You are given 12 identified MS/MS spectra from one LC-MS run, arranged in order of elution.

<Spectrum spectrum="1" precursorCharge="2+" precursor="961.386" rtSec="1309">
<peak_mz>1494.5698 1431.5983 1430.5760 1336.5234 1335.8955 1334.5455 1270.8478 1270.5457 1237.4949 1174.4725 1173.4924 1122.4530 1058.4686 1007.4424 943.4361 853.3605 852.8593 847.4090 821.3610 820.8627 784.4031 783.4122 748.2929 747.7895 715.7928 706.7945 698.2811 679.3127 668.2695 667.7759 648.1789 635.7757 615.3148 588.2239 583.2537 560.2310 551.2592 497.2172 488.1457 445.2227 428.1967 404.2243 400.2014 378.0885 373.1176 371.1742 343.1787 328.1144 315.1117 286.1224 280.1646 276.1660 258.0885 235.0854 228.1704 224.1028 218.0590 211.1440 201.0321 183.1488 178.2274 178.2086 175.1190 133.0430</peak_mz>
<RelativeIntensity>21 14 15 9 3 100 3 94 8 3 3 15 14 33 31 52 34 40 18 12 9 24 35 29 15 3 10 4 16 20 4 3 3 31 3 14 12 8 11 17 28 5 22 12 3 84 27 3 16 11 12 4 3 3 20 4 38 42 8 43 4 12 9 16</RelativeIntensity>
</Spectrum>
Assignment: GC[+57.0215]PLC[+57.0215]PDDC[+57.0215]PAQM[+15.9949]QTR, probability 0.99
Modified residues: carbamidomethylation on C2, carbamidomethylation on C5, carbamidomethylation on C9 and oxidation on M13
Calculated monoisotopic mass: 1920.7587 Da
Cleavages seen: 13 of 15
Annotation: 1334.5455 (y11+) | 1270.5457 (y11-CH4SO+) | 371.1742 (int(C[+57.0215]PL)) | 853.3605 (y14++ 13C) | 847.4090 (y7+) | 218.0590 (b2+) | 748.2929 (y12++ 13C) | 852.8593 (y14++) | 1007.4424 (y8+) | 588.2239 (b5+) | 943.4361 (y8-CH4SO+) | 747.7895 (y12++) | 428.1967 (b4+) | 783.4122 (y7-CH4SO+) | 400.2014 (a4+) | 1494.5698 (y12+) | 667.7759 (y11++) | 821.3610 (y14-CH4SO++ 13C) | 315.1117 (b3+) | 133.0430 (C(cam) immonium) | 668.2695 (y11++ 13C) | 1122.4530 (y9+) | 715.7928 (y12-CH4SO++) | 1430.5760 (y12-CH4SO+) | 1431.5983 (y12-CH4SO+ 13C) | 1058.4686 (y9-CH4SO+) | 560.2310 (a5+) | 551.2592 (y4+) | 820.8627 (y14-CH4SO++) | 488.1457 (int(C[+57.0215]PDD)) | 698.2811 (int(PLC[+57.0215]PDD)) | 784.4031 (y7-CH4SO+ 13C) | 175.1190 (y1+) | 1237.4949 (y10+) | 404.2243 (y3+) | 679.3127 (y5+) | 276.1660 (y2+) | 1173.4924 (y10-CH4SO+) | 615.3148 (y5-CH4SO+) | 635.7757 (y11-CH4SO++) | 583.2537 (int(PLC[+57.0215]PD)) | 373.1176 (int(C[+57.0215]PD)) | 328.1144 (int(PDD))

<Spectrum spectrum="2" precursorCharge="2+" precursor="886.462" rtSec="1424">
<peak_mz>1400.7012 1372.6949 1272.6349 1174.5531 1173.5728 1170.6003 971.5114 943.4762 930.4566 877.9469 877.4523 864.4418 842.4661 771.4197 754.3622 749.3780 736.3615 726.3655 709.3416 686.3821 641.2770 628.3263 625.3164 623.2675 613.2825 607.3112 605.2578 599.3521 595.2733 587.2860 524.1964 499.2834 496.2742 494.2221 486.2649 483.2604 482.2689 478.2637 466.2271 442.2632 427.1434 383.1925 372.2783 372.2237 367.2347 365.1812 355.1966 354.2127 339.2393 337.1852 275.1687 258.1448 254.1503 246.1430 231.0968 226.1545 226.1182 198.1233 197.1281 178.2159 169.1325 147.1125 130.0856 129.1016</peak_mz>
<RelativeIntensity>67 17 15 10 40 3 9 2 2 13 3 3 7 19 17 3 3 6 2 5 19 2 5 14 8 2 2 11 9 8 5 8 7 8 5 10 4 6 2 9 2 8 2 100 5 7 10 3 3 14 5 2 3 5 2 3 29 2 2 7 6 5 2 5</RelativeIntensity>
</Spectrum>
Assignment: TEVRSLGVESDVQPQK, probability 0.99
Modified residues: none
Calculated monoisotopic mass: 1770.9112 Da
Cleavages seen: 10 of 15
Annotation: 372.2237 (y3+) | 1400.7012 (b13+) | 1173.5728 (b11+) | 226.1182 (int(QP)) | 771.4197 (y14++) | 1372.6949 (a13+) | 1272.6349 (b12+) | 877.9469 (prec-NH3++) | 599.3521 (y5+) | 483.2604 (y4-NH3+) | 355.1966 (y3-NH3+) | 971.5114 (b9+) | 587.2860 (b11++) | 842.4661 (b8+) | 726.3655 (b7-NH3+) | 275.1687 (y2+) | 486.2649 (b4+) | 686.3821 (b6+) | 129.1016 (y1-H2O+) | 147.1125 (y1+) | 482.2689 (y4-H2O+) | 749.3780 (b14++) | 877.4523 (prec-H2O++) | 354.2127 (y3-H2O+) | 198.1233 (int(QP-CO)) | 231.0968 (b2+) | 258.1448 (y2-NH3+) | 930.4566 (y8+) | 130.0856 (y1-NH3+)

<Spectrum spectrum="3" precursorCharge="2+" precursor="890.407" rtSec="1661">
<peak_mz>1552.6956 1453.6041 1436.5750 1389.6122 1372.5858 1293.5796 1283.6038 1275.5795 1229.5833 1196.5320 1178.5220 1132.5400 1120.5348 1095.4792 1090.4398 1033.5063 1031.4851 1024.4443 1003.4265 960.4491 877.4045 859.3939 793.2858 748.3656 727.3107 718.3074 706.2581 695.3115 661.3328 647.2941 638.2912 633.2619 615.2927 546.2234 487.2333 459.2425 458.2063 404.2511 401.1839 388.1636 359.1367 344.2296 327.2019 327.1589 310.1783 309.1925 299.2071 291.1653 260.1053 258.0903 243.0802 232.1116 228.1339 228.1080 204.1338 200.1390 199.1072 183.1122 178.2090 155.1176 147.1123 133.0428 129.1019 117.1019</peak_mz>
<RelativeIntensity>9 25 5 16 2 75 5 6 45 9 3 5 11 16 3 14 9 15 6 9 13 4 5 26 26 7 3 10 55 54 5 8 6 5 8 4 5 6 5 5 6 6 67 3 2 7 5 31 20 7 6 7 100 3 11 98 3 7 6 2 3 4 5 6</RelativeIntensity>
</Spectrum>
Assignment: NIVC[+57.0215]PTAM[+15.9949]ESPC[+57.0215]ISGK, probability 0.99
Modified residues: carbamidomethylation on C4, oxidation on M8 and carbamidomethylation on C12
Calculated monoisotopic mass: 1778.8001 Da
Cleavages seen: 13 of 15
Annotation: 228.1339 (b2+) | 200.1390 (a2+) | 1293.5796 (y12+) | 327.2019 (b3+) | 661.3328 (y6+) | 647.2941 (y12++) | 1229.5833 (y12-CH4SO+) | 291.1653 (y3+) | 727.3107 (y13++) | 748.3656 (y7+) | 1453.6041 (y13+) | 260.1053 (int(VC[+57.0215])) | 1389.6122 (y13-CH4SO+) | 1095.4792 (y10+) | 1024.4443 (y9+) | 877.4045 (y8+) | 204.1338 (y2+) | 695.3115 (y13-CH4SO++) | 1196.5320 (y11+) | 960.4491 (y9-CH4SO+) | 1031.4851 (y10-CH4SO+) | 633.2619 (int(PTAM[+15.9949]ES)) | 487.2333 (b4+) | 718.3074 (y13-H2O++) | 232.1116 (int(VC[+57.0215]-CO)) | 309.1925 (b3-H2O+) | 258.0903 (int(C[+57.0215]P)) | 1275.5795 (y12-H2O+) | 615.2927 (y12-CH4SO++) | 359.1367 (int(C[+57.0215]PT)) | 404.2511 (y4+) | 1132.5400 (y11-CH4SO+) | 546.2234 (int(PTAM[+15.9949]E)) | 638.2912 (y12-H2O++) | 299.2071 (a3+) | 1436.5750 (y13-NH3+) | 458.2063 (int(VC[+57.0215]PT)) | 129.1019 (y1-H2O+) | 133.0428 (C(cam) immonium) | 859.3939 (y8-H2O+) | 459.2425 (a4+) | 199.1072 (int(PT)) | 147.1123 (y1+) | 1178.5220 (y11-H2O+) | 310.1783 (b3-NH3+)

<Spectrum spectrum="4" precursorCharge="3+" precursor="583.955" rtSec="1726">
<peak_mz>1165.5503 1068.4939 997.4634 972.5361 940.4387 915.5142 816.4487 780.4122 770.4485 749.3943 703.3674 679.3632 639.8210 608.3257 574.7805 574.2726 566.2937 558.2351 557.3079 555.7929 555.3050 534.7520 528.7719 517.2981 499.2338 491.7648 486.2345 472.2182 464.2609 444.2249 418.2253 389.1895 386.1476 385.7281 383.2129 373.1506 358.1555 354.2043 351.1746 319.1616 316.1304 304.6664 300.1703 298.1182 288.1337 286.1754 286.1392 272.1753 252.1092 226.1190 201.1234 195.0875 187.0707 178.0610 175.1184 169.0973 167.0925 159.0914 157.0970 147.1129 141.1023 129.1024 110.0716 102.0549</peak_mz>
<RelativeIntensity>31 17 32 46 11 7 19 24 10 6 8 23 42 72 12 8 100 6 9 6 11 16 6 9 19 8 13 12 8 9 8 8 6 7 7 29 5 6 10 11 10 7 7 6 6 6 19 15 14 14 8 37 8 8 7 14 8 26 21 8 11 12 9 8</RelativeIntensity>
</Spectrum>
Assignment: VGEWLPAGC[+57.0215]TAPQHAR, probability 0.99
Modified residues: carbamidomethylation on C9
Calculated monoisotopic mass: 1748.8417 Da
Cleavages seen: 12 of 15
Annotation: 608.3257 (y5+) | 639.8210 (y12++) | 997.4634 (y9+) | 1165.5503 (y11+) | 373.1506 (int(GEW)) | 159.0914 (W immonium) | 780.4122 (y7+) | 679.3632 (y6+) | 157.0970 (b2+) | 286.1392 (b3+) | 499.2338 (y9++) | 1068.4939 (y10+) | 534.7520 (y10++) | 272.1753 (int(WL-CO)) | 169.0973 (int(PA)) | 226.1190 (int(PQ)) | 486.2345 (int(GEWL)) | 472.2182 (b4+) | 129.1024 (a2+) | 141.1023 (int(PA-CO)) | 940.4387 (y8+) | 316.1304 (int(EW)) | 110.0716 (H immonium) | 444.2249 (a4+) | 574.2726 (y11-H2O++) | 102.0549 (E immonium) | 187.0707 (int(GE)) | 300.1703 (int(WL)) | 304.6664 (y5++) | 175.1184 (y1+) | 383.2129 (y3+) | 288.1337 (int(EW-CO)) | 558.2351 (int(PAGC[+57.0215]TA)) | 298.1182 (int(EW-H2O)) | 386.1476 (int(PAGC[+57.0215]))

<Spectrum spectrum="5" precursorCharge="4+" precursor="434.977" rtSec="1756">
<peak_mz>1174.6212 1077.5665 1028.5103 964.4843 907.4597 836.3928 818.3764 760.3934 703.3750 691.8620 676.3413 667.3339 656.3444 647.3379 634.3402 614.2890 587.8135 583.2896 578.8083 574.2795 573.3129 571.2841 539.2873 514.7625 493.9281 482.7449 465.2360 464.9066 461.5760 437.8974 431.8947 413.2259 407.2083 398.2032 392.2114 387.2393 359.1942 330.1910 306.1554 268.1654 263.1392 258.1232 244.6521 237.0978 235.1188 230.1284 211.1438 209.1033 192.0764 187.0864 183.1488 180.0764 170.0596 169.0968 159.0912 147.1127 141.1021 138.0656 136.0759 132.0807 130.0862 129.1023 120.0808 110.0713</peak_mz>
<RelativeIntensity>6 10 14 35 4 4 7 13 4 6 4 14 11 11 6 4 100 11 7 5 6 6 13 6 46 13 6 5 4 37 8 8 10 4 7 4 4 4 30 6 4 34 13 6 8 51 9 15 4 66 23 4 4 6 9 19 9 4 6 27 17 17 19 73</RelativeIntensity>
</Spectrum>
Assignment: AWPAHPLGFGSRTPDK, probability 0.99
Modified residues: none
Calculated monoisotopic mass: 1735.8794 Da
Cleavages seen: 11 of 15
Annotation: 587.8135 (y11++) | 110.0713 (H immonium) | 230.1284 (a2+) | 493.9281 (y14+++) | 437.8974 (y12+++) | 964.4843 (y9+) | 258.1232 (b2+) | 306.1554 (int(PAH)) | 183.1488 (int(PL-CO)) | 120.0808 (F immonium) | 147.1127 (y1+) | 130.0862 (y1-NH3+) | 129.1023 (y1-H2O+) | 209.1033 (int(AH)) | 482.7449 (y9++) | 539.2873 (y10++) | 760.3934 (y7+) | 656.3444 (y12++) | 647.3379 (y12-H2O++) | 1077.5665 (y10+) | 141.1021 (int(PA-CO)) | 159.0912 (W immonium) | 211.1438 (int(PL)) | 235.1188 (int(HP)) | 392.2114 (y11+++) | 578.8083 (y11-H2O++) | 1174.6212 (y11+) | 268.1654 (int(PLG)) | 573.3129 (int(PAHPLG)) | 691.8620 (y13++) | 169.0968 (int(PA)) | 703.3750 (y6+) | 461.5760 (y13+++) | 907.4597 (y8+) | 359.1942 (y3+)

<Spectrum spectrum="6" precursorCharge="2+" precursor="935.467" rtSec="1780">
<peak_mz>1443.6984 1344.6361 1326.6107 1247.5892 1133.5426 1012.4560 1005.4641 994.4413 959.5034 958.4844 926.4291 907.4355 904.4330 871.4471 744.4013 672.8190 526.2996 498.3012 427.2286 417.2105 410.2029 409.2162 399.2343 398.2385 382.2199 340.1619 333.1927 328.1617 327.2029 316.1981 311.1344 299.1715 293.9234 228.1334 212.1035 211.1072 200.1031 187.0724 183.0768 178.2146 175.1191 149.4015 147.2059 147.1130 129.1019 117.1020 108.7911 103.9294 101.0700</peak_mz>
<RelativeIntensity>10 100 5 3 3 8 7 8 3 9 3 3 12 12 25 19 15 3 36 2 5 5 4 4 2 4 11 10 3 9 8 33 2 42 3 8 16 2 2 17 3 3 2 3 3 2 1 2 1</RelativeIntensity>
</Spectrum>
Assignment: VQAQVPNQTC[+57.0215]PNTVWK, probability 0.99
Modified residues: carbamidomethylation on C10
Calculated monoisotopic mass: 1868.9203 Da
Cleavages seen: 11 of 15
Annotation: 1344.6361 (y11+) | 228.1334 (b2+) | 427.2286 (b4+) | 299.1715 (b3+) | 744.4013 (y6+) | 672.8190 (y11++) | 200.1031 (int(QA)) | 526.2996 (b5+) | 904.4330 (y7+) | 333.1927 (y2+) | 1443.6984 (y12+) | 328.1617 (int(QAQ)) | 211.1072 (b2-NH3+) | 1005.4641 (y8+) | 1326.6107 (y11-H2O+) | 409.2162 (b4-H2O+) | 410.2029 (b4-NH3+) | 399.2343 (a4+) | 340.1619 (int(PNQ)) | 498.3012 (a5+) | 1133.5426 (y9+) | 147.1130 (y1+) | 129.1019 (y1-H2O+) | 1247.5892 (y10+) | 212.1035 (int(PN)) | 101.0700 (Q immonium)

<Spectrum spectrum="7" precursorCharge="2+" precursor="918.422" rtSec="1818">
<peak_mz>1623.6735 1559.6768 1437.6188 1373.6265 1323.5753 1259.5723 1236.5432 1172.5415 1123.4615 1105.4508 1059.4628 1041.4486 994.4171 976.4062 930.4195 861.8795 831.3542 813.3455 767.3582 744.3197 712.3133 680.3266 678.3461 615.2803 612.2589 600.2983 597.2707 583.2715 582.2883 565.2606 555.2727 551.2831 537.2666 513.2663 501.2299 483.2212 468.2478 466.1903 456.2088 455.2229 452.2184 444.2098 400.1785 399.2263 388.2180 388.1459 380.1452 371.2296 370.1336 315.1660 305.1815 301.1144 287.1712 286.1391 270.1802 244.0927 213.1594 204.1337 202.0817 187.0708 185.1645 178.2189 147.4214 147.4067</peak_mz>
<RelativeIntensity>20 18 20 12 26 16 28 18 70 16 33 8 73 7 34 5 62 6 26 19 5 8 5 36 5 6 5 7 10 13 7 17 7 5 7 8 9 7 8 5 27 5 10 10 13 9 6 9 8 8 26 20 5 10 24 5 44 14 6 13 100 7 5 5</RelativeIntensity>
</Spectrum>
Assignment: IVGENSLEYSEYM[+15.9949]TGK, probability 0.99
Modified residues: oxidation on M13
Calculated monoisotopic mass: 1834.8295 Da
Cleavages seen: 14 of 15
Annotation: 185.1645 (a2+) | 994.4171 (y8+) | 1123.4615 (y9+) | 831.3542 (y7+) | 213.1594 (b2+) | 615.2803 (y5+) | 930.4195 (y8-CH4SO+) | 1059.4628 (y9-CH4SO+) | 1236.5432 (y10+) | 452.2184 (y4+) | 305.1815 (y3+) | 767.3582 (y7-CH4SO+) | 1323.5753 (y11+) | 270.1802 (b3+) | 301.1144 (int(GEN)) | 1623.6735 (y14+) | 1437.6188 (y12+) | 744.3197 (y6+) | 1559.6768 (y14-CH4SO+) | 1172.5415 (y10-CH4SO+) | 551.2831 (y5-CH4SO+) | 1105.4508 (y9-H2O+) | 1259.5723 (y11-CH4SO+) | 204.1337 (y2+) | 388.2180 (y4-CH4SO+) | 187.0708 (int(GE)) | 1373.6265 (y12-CH4SO+) | 286.1391 (int(VGE)) | 399.2263 (b4+) | 400.1785 (int(VGEN)) | 582.2883 (b6-H2O+) | 388.1459 (int(GENS)) | 371.2296 (a4+) | 680.3266 (y6-CH4SO+) | 315.1660 (int(NSL)) | 976.4062 (y8-H2O+) | 583.2715 (b6-NH3+) | 380.1452 (int(EYS)) | 600.2983 (b6+) | 202.0817 (int(NS)) | 813.3455 (y7-H2O+) | 444.2098 (int(ENSL)) | 513.2663 (b5+) | 861.8795 (y15++) | 287.1712 (y3-H2O+) | 244.0927 (int(EN)) | 597.2707 (y5-H2O+)

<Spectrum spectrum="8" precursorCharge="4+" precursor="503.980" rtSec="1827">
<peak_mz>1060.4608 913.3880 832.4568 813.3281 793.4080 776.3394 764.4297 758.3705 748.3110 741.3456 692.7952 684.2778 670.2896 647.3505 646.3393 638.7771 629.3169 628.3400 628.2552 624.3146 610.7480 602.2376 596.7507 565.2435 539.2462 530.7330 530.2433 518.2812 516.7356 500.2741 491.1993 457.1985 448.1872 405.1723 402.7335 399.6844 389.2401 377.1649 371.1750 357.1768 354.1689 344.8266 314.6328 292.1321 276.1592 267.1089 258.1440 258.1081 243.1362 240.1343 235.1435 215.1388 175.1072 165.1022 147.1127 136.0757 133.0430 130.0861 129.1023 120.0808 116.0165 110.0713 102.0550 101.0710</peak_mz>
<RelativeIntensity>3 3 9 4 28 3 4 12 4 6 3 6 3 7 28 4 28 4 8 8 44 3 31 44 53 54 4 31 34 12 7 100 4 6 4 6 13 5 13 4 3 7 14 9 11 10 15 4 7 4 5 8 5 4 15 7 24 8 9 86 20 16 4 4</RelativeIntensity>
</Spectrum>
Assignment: HESHHIGDFC[+57.0215]FQEIEK, probability 0.99
Modified residues: carbamidomethylation on C10
Calculated monoisotopic mass: 2011.8847 Da
Cleavages seen: 12 of 15
Annotation: 457.1985 (b8++) | 120.0808 (F immonium) | 530.7330 (b9++) | 610.7480 (b10++) | 518.2812 (y4+) | 793.4080 (y6+) | 646.3393 (y5+) | 629.3169 (y5-NH3+) | 133.0430 (C(cam) immonium) | 110.0713 (H immonium) | 147.1127 (y1+) | 258.1440 (y2-H2O+) | 314.6328 (b5++) | 389.2401 (y3+) | 371.1750 (b6++) | 500.2741 (y4-H2O+) | 267.1089 (b2+) | 129.1023 (y1-H2O+) | 215.1388 (int(EI-CO)) | 130.0861 (y1-NH3+) | 628.2552 (b5+) | 647.3505 (y5+ 13C) | 243.1362 (int(EI)) | 491.1993 (b4+) | 684.2778 (b11++) | 741.3456 (b6+) | 399.6844 (b7++) | 405.1723 (int(FQE)) | 101.0710 (Q immonium) | 748.3110 (b12++) | 258.1081 (int(QE)) | 102.0550 (E immonium) | 913.3880 (b8+) | 1060.4608 (b9+)

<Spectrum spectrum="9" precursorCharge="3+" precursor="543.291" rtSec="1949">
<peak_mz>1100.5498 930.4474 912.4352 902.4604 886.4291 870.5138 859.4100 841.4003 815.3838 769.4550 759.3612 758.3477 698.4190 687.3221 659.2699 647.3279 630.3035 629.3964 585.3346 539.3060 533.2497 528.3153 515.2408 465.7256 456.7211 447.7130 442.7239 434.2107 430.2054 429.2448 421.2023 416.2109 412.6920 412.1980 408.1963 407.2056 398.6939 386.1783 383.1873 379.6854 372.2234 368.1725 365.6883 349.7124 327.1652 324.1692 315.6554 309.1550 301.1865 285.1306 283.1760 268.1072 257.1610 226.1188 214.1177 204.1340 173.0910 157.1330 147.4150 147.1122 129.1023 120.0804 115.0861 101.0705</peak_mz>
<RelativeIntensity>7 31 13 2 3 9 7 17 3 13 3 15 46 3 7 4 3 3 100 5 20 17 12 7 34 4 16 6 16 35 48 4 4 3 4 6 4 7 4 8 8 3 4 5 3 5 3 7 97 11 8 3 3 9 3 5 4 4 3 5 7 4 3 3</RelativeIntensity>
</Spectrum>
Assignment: FHTFPQTAIGVGAPGK, probability 0.99
Modified residues: none
Calculated monoisotopic mass: 1626.8518 Da
Cleavages seen: 14 of 15
Annotation: 585.3346 (y7+) | 301.1865 (y3+) | 421.2023 (b7-H2O++) | 698.4190 (y8+) | 429.2448 (y5+) | 456.7211 (b8-H2O++) | 930.4474 (b8+) | 533.2497 (b4+) | 528.3153 (y6+) | 841.4003 (b7-H2O+) | 430.2054 (b7++) | 912.4352 (b8-H2O+) | 769.4550 (y9+) | 515.2408 (b4-H2O+) | 285.1306 (b2+) | 226.1188 (int(PQ)) | 372.2234 (y4+) | 379.6854 (b6++) | 283.1760 (y3-H2O+) | 465.7256 (b8++) | 309.1550 (int(PQT-H2O)) | 1100.5498 (b10+) | 859.4100 (b7+) | 129.1023 (y1-H2O+) | 386.1783 (b3+) | 539.3060 (y12-H2O++) | 147.1122 (y1+) | 204.1340 (y2+) | 349.7124 (y8++) | 120.0804 (F immonium) | 173.0910 (int(TA)) | 101.0705 (Q immonium) | 630.3035 (b5+) | 214.1177 (int(GVG)) | 315.6554 (b5++) | 327.1652 (int(PQT)) | 368.1725 (b3-H2O+) | 902.4604 (a8+)

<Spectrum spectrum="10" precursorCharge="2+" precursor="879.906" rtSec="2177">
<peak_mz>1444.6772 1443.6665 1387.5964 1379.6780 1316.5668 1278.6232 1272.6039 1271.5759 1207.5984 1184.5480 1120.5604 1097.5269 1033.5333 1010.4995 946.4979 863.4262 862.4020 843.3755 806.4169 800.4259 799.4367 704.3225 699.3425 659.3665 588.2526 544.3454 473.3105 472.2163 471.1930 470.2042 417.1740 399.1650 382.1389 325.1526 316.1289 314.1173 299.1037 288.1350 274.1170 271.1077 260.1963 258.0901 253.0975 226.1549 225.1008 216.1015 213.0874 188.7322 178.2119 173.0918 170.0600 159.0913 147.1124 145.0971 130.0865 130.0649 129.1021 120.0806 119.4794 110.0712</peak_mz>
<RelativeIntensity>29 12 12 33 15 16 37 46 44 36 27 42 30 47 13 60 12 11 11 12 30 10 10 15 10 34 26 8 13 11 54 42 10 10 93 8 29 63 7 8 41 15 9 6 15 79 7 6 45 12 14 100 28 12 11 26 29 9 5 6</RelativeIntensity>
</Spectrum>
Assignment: WETASSSFGM[+15.9949]DANVLK, probability 0.99
Modified residues: oxidation on M10
Calculated monoisotopic mass: 1757.7931 Da
Cleavages seen: 13 of 15
Annotation: 159.0913 (W immonium) | 316.1289 (b2+) | 288.1350 (a2+) | 863.4262 (y8+) | 417.1740 (b3+) | 1010.4995 (y9+) | 1271.5759 (y12+) | 1207.5984 (y12-CH4SO+) | 1097.5269 (y10+) | 399.1650 (b3-H2O+) | 260.1963 (y2+) | 1184.5480 (y11+) | 544.3454 (y5+) | 1379.6780 (y14-CH4SO+) | 799.4367 (y8-CH4SO+) | 1033.5333 (y10-CH4SO+) | 129.1021 (y1-H2O+) | 147.1124 (y1+) | 1120.5604 (y11-CH4SO+) | 473.3105 (y4+) | 1278.6232 (y13-CH4SO+) | 659.3665 (y6+) | 946.4979 (y9-CH4SO+) | 145.0971 (int(TA-CO)) | 173.0918 (int(TA)) | 1443.6665 (y14+) | 806.4169 (y7+) | 130.0865 (y1-NH3+) | 470.2042 (b4-H2O+) | 120.0806 (F immonium)

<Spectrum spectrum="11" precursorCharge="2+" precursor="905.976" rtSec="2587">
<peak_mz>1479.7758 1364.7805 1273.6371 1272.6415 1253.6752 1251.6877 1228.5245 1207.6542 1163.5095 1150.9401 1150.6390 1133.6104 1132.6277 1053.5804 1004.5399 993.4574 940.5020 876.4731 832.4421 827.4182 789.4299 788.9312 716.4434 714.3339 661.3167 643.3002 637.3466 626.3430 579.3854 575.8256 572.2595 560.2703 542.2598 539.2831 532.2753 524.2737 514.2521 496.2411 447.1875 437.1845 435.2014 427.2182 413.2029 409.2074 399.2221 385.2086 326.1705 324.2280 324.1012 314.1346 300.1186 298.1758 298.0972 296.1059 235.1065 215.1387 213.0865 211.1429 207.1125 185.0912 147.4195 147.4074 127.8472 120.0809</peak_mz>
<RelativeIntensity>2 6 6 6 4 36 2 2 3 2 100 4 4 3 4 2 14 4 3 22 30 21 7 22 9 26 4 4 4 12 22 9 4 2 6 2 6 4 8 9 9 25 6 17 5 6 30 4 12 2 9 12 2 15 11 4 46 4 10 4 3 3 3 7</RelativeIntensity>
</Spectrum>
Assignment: FSPDITPIILAAHC[+57.0215]QK, probability 0.99
Modified residues: carbamidomethylation on C14
Calculated monoisotopic mass: 1809.9447 Da
Cleavages seen: 13 of 15
Annotation: 1150.6390 (y10+) | 213.0865 (int(PD)) | 1251.6877 (y11+) | 326.1705 (int(PDI)) | 789.4299 (y14++ 13C) | 643.3002 (y5+) | 427.2182 (int(PDIT)) | 572.2595 (y4+) | 714.3339 (y6+) | 827.4182 (y7+) | 788.9312 (y14++) | 940.5020 (y8+) | 575.8256 (y10++) | 235.1065 (b2+) | 207.1125 (a2+) | 661.3167 (b6+) | 300.1186 (int(SPD)) | 435.2014 (y3+) | 560.2703 (b5+) | 447.1875 (b4+) | 120.0809 (F immonium) | 413.2029 (int(SPDI)) | 532.2753 (a5+) | 1364.7805 (y12+) | 626.3430 (y11++) | 637.3466 (int(PDITPI)) | 185.0912 (int(SP)) | 215.1387 (int(IT)) | 542.2598 (b5-H2O+) | 211.1429 (int(PI)) | 324.2280 (int(PII)) | 1133.6104 (y10-NH3+) | 579.3854 (int(PIILAA)) | 1053.5804 (y9+) | 832.4421 (y15++) | 1479.7758 (y13+) | 524.2737 (int(PDITP)) | 298.0972 (int(HC[+57.0215]))

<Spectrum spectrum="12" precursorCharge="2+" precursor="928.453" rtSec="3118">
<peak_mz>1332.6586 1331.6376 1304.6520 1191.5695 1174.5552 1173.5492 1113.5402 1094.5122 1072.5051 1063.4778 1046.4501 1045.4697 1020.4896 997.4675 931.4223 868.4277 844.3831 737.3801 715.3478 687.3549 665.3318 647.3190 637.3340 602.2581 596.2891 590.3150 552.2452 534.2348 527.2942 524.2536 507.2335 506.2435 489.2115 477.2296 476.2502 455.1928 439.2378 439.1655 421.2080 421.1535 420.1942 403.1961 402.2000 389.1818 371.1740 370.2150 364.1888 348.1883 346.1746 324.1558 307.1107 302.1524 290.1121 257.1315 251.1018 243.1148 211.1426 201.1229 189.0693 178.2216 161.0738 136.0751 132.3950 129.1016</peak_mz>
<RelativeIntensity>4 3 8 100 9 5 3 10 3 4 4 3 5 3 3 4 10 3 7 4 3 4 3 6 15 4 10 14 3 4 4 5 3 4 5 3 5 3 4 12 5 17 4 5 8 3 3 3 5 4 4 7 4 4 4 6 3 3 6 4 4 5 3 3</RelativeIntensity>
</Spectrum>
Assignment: GMLSYIPPEMFLESNK, probability 0.99
Modified residues: none
Calculated monoisotopic mass: 1854.8896 Da
Cleavages seen: 12 of 15
Annotation: 1191.5695 (y10+) | 596.2891 (y10++) | 534.2348 (b5-H2O+) | 552.2452 (b5+) | 1094.5122 (y9+) | 1174.5552 (y10-NH3+) | 1304.6520 (y11+) | 371.1740 (b4-H2O+) | 715.3478 (int(PPEMFL)) | 302.1524 (b3+) | 602.2581 (int(PPEMF)) | 189.0693 (b2+) | 1173.5492 (y10-H2O+) | 346.1746 (int(LSY-H2O)) | 389.1818 (b4+) | 136.0751 (Y immonium) | 251.1018 (int(SY)) | 524.2536 (a5+) | 324.1558 (int(PPE)) | 868.4277 (y7+) | 477.2296 (y4+) | 590.3150 (y5+) | 161.0738 (a2+) | 647.3190 (b6-H2O+) | 364.1888 (int(LSY)) | 211.1426 (int(IP)) | 201.1229 (int(LS)) | 737.3801 (y6+) | 997.4675 (y8+) | 455.1928 (int(PPEM)) | 348.1883 (y3+) | 637.3340 (a6+) | 665.3318 (b6+) | 129.1016 (y1-H2O+)

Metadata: Sample conditions: run type: standard; material: synthetic tryptic peptide pool. Fragmentation was carried out by HCD, with Orbitrap Fusion ETD as the instrument. Material: synthetic peptides.